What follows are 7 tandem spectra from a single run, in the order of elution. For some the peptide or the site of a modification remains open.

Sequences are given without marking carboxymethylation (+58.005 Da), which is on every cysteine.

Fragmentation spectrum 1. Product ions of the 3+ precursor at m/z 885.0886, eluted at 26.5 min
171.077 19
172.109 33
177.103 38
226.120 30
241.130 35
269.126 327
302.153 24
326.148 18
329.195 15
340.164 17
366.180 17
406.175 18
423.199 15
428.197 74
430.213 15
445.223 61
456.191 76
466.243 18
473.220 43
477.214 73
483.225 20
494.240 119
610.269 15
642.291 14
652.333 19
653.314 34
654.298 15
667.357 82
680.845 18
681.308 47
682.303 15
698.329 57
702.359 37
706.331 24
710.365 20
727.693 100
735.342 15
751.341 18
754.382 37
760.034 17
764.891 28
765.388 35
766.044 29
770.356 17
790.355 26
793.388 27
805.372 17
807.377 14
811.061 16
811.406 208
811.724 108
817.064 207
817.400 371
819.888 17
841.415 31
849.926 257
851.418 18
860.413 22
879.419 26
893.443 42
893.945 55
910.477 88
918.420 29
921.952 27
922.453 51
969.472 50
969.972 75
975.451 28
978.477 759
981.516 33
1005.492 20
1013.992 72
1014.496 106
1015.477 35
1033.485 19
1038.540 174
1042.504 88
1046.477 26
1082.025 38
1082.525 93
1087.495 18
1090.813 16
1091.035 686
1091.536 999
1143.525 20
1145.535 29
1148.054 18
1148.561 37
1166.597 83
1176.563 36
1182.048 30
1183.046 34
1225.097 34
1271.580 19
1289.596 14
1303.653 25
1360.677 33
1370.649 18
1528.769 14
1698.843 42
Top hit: GFPGNPGAP[Oxidation]GSP[Oxidation]GPAGHQGAVGSP[Oxidation]GPAGPR
Chance of being right: 70%
Runners-up: other 30%
Precursor neutral mass: 2652.244 Da
Peaks accounted for: P[Oxidation]G internal 171.077, a2 177.103, PGA internal 226.120, PGN internal 269.126, b3 302.153, GNPG internal 326.148, y3 329.195, NPGA internal 340.164, PGNP internal 366.180, PGNPG internal 423.199, a5 445.223, b5-NH3 456.191, b5 473.220, PGAP[Oxidation]GS internal 483.225, PGNPGA internal 494.240, b7-NH3 610.269, y14^2 652.333, y7 667.357, y15^2 680.845, b8-NH3 681.308, b8 698.329, b17-H2O^2 735.342, y8 754.382, y17^2 764.891, y17^2+i 765.388, y9 811.406, y28^3 817.064, y28^3+i 817.400, y19-NH3^2 841.415, y19^2 849.926, parent-NH3^3 879.419, y20^2 893.443, y20^2+i 893.945, y10 910.477, y21^2 921.952, y21^2+i 922.453, y22-H2O^2 969.472, y22-NH3^2 969.972, y22^2 978.477, y11 981.516, y23-NH3^2 1005.492, y23^2 1013.992, y23^2+i 1014.496, y12 1038.540, y24^2 1042.504, y25-H2O^2 1082.025, y25-NH3^2 1082.525, y25^2 1091.035, y25^2+i 1091.536, y26^2 1148.054, y26^2+i 1148.561, y13 1166.597, y27^2 1176.563, b28-NH3^2 1183.046, y28^2 1225.097, y14 1303.653, y15 1360.677, y17 1528.769, y19 1698.843

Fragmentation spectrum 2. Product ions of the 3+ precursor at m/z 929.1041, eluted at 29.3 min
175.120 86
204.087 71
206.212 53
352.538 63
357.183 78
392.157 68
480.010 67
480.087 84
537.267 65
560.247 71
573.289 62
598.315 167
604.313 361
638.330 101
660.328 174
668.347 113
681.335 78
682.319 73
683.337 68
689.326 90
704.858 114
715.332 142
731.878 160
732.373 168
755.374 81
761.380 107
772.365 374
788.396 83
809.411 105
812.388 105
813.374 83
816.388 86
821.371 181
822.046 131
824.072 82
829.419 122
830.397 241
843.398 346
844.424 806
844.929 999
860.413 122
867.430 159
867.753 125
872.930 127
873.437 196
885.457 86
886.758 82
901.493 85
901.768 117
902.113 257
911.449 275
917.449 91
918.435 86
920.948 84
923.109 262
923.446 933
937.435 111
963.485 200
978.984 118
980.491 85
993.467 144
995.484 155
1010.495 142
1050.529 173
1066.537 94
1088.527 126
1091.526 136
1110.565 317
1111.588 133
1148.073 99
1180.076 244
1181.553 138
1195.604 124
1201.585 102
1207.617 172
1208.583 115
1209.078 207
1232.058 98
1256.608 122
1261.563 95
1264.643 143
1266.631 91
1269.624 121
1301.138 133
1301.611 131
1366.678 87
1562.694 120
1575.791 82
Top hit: QGPSGPSGERGPP[Oxidation]GPM[Oxidation]GPPGLAGPP[Oxidation]GESGR
Chance of being right: 10%
Runners-up: QGPSGPSGERGPP[Oxidation]GP[Oxidation]MGPPGLAGPP[Oxidation]GESGR 10%; QGPSGPSGERGP[Oxidation]P[Oxidation]GPMGPPGLAGPP[Oxidation]GESGR 10%; QGPSGP[Oxidation]SGERGPP[Oxidation]GPMGPPGLAGPP[Oxidation]GESGR 10%; other 60%
Precursor neutral mass: 2784.290 Da
Peaks accounted for for the first candidate: y1 175.120, y13^2 604.313, y8 772.365, y9 843.398, parent-H2O^3 923.109, parent-NH3^3 923.446, y12 1110.565, y25-CH4SO^2 1148.073, y25^2 1180.076, y13 1207.617, y26^2 1208.583, y26^2+i 1209.078, y14 1264.643

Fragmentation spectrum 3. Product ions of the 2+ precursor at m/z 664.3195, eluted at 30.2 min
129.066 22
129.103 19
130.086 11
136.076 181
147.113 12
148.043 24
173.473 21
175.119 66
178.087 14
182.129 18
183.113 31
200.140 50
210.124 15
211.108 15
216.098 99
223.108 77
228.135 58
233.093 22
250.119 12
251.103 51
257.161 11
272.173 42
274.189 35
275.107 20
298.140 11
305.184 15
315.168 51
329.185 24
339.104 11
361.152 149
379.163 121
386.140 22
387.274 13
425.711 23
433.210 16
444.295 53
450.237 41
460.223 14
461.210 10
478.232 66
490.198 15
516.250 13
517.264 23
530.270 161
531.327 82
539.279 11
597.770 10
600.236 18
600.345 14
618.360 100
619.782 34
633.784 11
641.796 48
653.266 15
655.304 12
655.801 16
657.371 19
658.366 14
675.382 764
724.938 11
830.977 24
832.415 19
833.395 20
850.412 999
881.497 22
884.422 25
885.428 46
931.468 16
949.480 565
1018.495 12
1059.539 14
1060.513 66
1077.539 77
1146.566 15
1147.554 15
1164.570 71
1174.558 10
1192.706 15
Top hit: YSQVM[Oxidation]GS[Formyl]SGIVR
Chance of being right: 30%
Runners-up: other 70%
Precursor neutral mass: 1326.624 Da
Peaks accounted for: imm Y 136.076, y1 175.119, QV-CO internal 200.140, SQ internal 216.098, a2 223.108, QV internal 228.135, b2-H2O 233.093, b2 251.103, y2-NH3 257.161, y2 274.189, y6-NH3^2 315.168, b3-H2O 361.152, b3 379.163, y3 387.274, y8^2 425.711, y4 444.295, a4 450.237, b4-H2O 460.223, b4-NH3 461.210, b4 478.232, y10-H2O^2 530.270, y5 531.327, y10^2 539.279, y8 850.412, y9-H2O 931.468, y9 949.480, y10-H2O 1059.539, y10-NH3 1060.513, y10 1077.539, y11-H2O 1146.566, y11-NH3 1147.554, y11 1164.570

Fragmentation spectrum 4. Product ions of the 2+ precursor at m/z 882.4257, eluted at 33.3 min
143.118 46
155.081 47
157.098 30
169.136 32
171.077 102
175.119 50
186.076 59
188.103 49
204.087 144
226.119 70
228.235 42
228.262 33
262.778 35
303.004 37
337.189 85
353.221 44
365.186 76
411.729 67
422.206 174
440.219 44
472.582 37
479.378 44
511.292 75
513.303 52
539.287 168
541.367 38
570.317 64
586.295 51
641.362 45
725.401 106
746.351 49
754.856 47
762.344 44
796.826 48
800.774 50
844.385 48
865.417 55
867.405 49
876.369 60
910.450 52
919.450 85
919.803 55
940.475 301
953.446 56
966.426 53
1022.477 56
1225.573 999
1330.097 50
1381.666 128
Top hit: EGPVGVP[Oxidation]GDP[Oxidation]GEAGPVGP[Oxidation]K
Chance of being right: 20%
Runners-up: EGPVGVP[Oxidation]GDP[Oxidation]GEAGP[Oxidation]VGPK 20%; other 60%
Precursor neutral mass: 1762.837 Da
Peaks accounted for for the first candidate: GP internal 155.081, VG internal 157.098, P[Oxidation]G internal 171.077, AGP internal 226.119, PVGV internal 353.221, b4-H2O 365.186, b5-H2O 422.206, b5 440.219, a6 511.292, y5 513.303, b6 539.287, y6 570.317, y7 641.362, y10 940.475, y13 1225.573, y15 1381.666

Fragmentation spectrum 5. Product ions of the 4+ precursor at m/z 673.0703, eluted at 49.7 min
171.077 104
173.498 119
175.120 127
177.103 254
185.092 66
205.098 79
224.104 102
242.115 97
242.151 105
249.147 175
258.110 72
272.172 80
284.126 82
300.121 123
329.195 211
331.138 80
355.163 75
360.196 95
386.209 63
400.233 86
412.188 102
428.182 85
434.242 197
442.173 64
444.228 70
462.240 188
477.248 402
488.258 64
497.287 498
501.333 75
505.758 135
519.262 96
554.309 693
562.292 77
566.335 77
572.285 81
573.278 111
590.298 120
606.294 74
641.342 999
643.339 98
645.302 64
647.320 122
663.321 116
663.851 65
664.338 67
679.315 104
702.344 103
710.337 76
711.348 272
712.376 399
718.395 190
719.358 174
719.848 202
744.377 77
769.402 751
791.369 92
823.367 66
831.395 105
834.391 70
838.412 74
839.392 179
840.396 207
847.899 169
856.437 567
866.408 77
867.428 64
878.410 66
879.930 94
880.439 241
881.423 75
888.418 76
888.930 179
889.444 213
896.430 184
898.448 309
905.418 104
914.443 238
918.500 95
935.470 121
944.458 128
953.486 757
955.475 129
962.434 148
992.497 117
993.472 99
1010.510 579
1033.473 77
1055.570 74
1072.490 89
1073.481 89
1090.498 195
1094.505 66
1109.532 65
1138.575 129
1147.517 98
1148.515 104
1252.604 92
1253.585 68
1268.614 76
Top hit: GFSGLQGPPGPP[Oxidation]GSP[Oxidation]GEQGPSGASGPAGPR
Chance of being right: 70%
Runners-up: other 30%
Precursor neutral mass: 2688.252 Da
Peaks accounted for: P[Oxidation]G internal 171.077, y1 175.120, a2 177.103, PS internal 185.092, b2 205.098, GPS-H2O internal 224.104, GPS internal 242.115, LQ internal 242.151, y5^2 249.147, EQ internal 258.110, y2 272.172, P[Oxidation]GE internal 300.121, y3 329.195, b4-H2O 331.138, PP[Oxidation]GS internal 355.163, SGLQ internal 386.209, y4 400.233, EQGP internal 412.188, P[Oxidation]GEQ internal 428.182, a5 434.242, b5-H2O 444.228, b5 462.240, y11^2 477.248, y5 497.287, y12^2 505.758, PPGPP[Oxidation]G internal 519.262, y6 554.309, b6-H2O 572.285, b6-NH3 573.278, b6 590.298, y7 641.342, b7 647.320, y16-H2O^2 710.337, y8 712.376, b8 744.377, y9 769.402, y18^2 791.369, y19^2 847.899, y10 856.437, b10-H2O 880.439, b10-NH3 881.423, y20^2 896.430, b10 898.448, y11-H2O 935.470, y11 953.486, y12-H2O 992.497, y12-NH3 993.472, y12 1010.510, y13 1138.575, b14 1252.604

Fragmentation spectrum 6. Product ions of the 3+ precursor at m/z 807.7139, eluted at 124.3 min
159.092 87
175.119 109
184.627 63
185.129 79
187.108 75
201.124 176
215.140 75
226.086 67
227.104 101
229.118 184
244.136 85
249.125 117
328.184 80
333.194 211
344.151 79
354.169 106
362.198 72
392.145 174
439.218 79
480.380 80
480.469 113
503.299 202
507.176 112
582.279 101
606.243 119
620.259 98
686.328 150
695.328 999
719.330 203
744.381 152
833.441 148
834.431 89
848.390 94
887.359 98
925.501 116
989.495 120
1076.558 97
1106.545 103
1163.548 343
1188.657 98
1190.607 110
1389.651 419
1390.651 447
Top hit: unassigned
Precursor neutral mass: 2420.120 Da

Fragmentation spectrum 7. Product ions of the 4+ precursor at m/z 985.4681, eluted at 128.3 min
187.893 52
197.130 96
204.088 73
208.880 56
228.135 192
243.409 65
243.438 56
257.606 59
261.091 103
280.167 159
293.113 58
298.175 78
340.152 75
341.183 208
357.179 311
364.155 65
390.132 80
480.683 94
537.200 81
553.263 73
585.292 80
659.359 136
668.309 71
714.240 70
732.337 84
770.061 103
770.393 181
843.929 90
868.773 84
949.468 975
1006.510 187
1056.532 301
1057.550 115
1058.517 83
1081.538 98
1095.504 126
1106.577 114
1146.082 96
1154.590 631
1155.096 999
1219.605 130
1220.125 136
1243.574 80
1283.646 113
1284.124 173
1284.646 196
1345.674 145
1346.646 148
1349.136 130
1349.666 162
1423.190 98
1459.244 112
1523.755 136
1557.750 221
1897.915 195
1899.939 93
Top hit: LNEIDFYEAFMEEPVTIPDKPN[Deamidated]SEEEIVHFVEK
Chance of being right: 80%
Runners-up: other 20%
Precursor neutral mass: 3937.843 Da
Peaks accounted for: PV internal 197.130, b2 228.135, ME internal 261.091, PVT-H2O internal 280.167, YE internal 293.113, PVT internal 298.175, b3-NH3 340.152, PDK internal 341.183, b3 357.179, YEA internal 364.155, MEE internal 390.132, FMEE internal 537.200, PDKPN[Deamidated] internal 553.263, b5 585.292, y5 659.359, y20^3 770.061, y20^3+i 770.393, y16^2 949.468, y18^2 1056.532, b9 1095.504, y20-NH3^2 1146.082, y20^2 1154.590, y20^2+i 1155.096, y22^2 1283.646, y11 1345.674, y13 1557.750, y16 1897.915

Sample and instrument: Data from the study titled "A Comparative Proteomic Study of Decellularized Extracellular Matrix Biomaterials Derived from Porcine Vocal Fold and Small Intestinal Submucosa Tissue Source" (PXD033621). This one is from Sus scrofa. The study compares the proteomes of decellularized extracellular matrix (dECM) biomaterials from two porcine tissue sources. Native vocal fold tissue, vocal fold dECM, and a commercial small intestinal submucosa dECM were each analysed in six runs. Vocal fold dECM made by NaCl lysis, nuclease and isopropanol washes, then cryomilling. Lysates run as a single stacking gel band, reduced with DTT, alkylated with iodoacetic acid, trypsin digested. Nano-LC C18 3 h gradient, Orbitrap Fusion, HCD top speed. Conditions of this sample: material: vocal fold; treatment: decellularized. The proteins were cleaved with trypsin. MS/MS acquired on Orbitrap Fusion.